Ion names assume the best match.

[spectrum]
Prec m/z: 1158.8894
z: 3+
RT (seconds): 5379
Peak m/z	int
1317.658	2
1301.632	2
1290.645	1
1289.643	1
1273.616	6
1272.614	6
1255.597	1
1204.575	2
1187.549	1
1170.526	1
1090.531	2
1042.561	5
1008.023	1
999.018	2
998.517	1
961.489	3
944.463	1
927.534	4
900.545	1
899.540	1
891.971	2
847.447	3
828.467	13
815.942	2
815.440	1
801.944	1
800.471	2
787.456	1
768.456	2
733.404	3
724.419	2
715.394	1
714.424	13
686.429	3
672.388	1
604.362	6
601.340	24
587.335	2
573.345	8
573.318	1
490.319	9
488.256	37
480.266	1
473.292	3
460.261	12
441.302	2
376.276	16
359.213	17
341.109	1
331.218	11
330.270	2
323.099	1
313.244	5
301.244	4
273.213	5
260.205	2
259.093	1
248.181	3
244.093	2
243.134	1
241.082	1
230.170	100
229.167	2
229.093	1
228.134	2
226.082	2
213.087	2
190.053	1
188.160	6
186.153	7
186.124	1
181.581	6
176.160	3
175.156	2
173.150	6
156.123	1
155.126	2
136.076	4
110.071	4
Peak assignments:
| m/z | ion |
|---|---|
| 376.28 | y(1) +K(+229.16) |
| 490.32 | y(2) +N |
| 604.36 | y(3) +N |
| 733.40 | y(4) +E |
| 847.45 | y(5) +N |
| 961.49 | y(6) +N |
| 1090.53 | y(7) +E |
| 1204.58 | y(8) +N |
| 1317.66 | y(9) +I |
| 359.21 | b(1) +(+229.16)-E |
| 488.26 | b(2) +E |
| 601.34 | b(3) +L |
| 714.42 | b(4) +L |
| 828.47 | b(5) +N |
| 927.53 | b(6) +V |
| 1042.56 | b(7) +D |
| 1272.61 | b(9) +DD |
| 815.44 | b(10)(2+) +K(+229.16) |
| 473.29 | y(2)-17 |
| 587.34 | y(3)-17 |
| 715.39 | y(4)-18 |
| 944.46 | y(6)-17 |
| 1187.55 | y(8)-17 |
| 1255.60 | b(9)-17 |
| 331.22 | a(1) |
| 460.26 | a(2) |
| 573.35 | a(3) |
| 686.43 | a(4) |
| 800.47 | a(5) |
| 899.54 | a(6) |
| 226.08 | int(NE-18) |
| 228.13 | int(LN) |
| 229.09 | int(NN) |
| 243.13 | int(EL) |
| 244.09 | int(NE) |
| 230.17 | whole tag |
| 815.94 | b(10)(2+) M+1 |
| 900.55 | a(6) M+1 |
| 1273.62 | b(9) M+1 |
Shortlist:
- (+229.16)-EELLNVDDDK(+229.16)M(+15.99)S(+79.97)VDINENNENNK(+229.16): high, 99%
Molecular formula: C132[13C]12H236N34[15N]3O57PS
Intensity explained: 78%
Cleavages seen: 18 of 22
Source protein: WD repeat-containing protein, putative (PF3D7_1004200, Q8IJZ5)
Protein positions: 104-126
Order not fixed by the main ion series: M11-D14

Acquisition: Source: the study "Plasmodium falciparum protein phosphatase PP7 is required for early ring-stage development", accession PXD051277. Derived from Plasmodium falciparum 3D7. Experimental condition: strain: 3D7 DiCre PP7-HA:loxP; material: schizonts (saponin-lysed parasite pellet); medium: RPMI 1640 with Albumax II in human erythrocytes; extract: SMOAC phosphopeptide enrichment, basic reversed-phase fractionation; tmt channels: vehicle (DMSO) vs rapamycin-induced PP7 disruption, 5 each; fraction: fraction 4. Enzymatic digestion was performed using trypsin. Recorded with HCD fragmentation (instrument: Orbitrap Eclipse).